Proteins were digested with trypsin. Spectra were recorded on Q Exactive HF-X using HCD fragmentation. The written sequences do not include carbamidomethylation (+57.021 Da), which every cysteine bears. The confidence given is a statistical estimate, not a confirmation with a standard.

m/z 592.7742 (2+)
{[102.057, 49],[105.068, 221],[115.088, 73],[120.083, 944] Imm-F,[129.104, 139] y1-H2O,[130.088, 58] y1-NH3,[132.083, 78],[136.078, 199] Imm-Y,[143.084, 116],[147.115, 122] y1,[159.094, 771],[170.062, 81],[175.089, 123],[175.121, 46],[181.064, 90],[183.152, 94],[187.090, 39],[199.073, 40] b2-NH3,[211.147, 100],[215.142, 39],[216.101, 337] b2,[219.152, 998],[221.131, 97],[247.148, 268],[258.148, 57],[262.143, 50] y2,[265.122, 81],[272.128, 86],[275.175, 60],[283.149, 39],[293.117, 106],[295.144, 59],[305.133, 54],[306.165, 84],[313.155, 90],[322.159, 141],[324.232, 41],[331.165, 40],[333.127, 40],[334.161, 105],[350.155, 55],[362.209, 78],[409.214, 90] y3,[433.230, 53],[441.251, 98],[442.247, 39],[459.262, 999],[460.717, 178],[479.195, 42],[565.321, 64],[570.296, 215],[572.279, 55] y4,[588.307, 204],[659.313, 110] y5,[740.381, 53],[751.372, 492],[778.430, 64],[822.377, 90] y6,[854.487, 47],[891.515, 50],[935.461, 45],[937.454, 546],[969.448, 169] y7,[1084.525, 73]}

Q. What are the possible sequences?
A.
#1 SQFYSYFDK	firm, 99%

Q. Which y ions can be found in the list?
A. y1, y2, y3, y4, y5, y6 and y7.

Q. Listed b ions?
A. b2.

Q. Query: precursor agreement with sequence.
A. The deviation from the calculated m/z of 592.7666 is +12.9 ppm.

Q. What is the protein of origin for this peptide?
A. Bacteriocin immunity protein (RAK27_07860, A0AAW9JY77, Carnobacterium maltaromaticum), residues 102 to 110.